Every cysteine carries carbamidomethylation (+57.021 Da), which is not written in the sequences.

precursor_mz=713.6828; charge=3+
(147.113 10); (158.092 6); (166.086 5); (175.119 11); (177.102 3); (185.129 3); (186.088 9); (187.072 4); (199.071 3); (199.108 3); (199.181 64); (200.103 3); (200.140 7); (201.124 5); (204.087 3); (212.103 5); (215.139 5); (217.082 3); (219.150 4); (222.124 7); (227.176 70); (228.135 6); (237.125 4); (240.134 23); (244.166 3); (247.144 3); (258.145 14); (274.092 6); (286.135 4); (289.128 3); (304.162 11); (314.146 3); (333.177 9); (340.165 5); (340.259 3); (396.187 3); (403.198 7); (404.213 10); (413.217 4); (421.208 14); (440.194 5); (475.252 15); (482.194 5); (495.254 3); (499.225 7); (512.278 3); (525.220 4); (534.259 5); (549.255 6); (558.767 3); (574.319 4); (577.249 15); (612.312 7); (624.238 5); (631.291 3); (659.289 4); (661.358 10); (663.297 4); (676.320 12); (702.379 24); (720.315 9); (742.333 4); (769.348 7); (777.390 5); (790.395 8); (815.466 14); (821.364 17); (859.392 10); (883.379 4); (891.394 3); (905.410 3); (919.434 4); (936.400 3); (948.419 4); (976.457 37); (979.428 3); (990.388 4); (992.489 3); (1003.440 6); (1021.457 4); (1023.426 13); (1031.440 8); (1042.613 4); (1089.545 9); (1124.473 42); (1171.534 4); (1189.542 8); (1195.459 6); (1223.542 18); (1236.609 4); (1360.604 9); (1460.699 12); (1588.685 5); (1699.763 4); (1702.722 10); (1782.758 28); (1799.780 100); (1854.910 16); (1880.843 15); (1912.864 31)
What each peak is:
| m/z | ion |
|---|---|
| 175.119 | y1 +R |
| 304.162 | y2 +E |
| 663.297 | y5 +ETE |
| 720.315 | y6 +G |
| 821.364 | y7 +T |
| 936.400 | y8 +D |
| 1023.426 | y9 +S |
| 1124.473 | y10 +T |
| 1223.542 | y11 +V |
| 1360.604 | y12 +H |
| 1588.685 | y14 +NN |
| 1702.722 | y15 +N |
| 1799.780 | y16 +P |
| 1912.864 | y17 +L |
| 227.176 | b2 +IL |
| 340.259 | b3 +L |
| 158.092 | y1-NH3 |
| 1782.758 | y16-NH3 |
| 891.394 | y16-H2O(2+) |
| 948.419 | y17-NH3(2+) |
| 199.181 | a2 |
| 187.072 | int(GE) |
| 199.071 | int(DT-H2O) |
| 201.124 | int(VT) |
| 212.103 | int(PN) |
| 217.082 | int(DT) |
| 577.249 | int(PNNNH) |
| 676.320 | int(PNNNHV) |
Proposed sequence: ILLPNNNHVTSDTGETEER
Match confidence: secure, 99%
Mods: none; Elemental formula: C88H143N27O35; Monoisotopic mass: 2138.0240 Da; Mass error: +1.2 ppm; Protein: Protein PML (Pml, Q60953); Location: 547-565; Organism: Mus musculus; Measured neutral mass: 2138.027 Da

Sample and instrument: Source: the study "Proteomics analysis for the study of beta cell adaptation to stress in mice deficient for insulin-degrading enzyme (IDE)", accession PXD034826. Derived from Mus musculus. Digestion: trypsin. The instrument in this experiment was timsTOF. These are deconvoluted peaks, so an ion of higher charge, the precursor included, can appear at its 1+ m/z.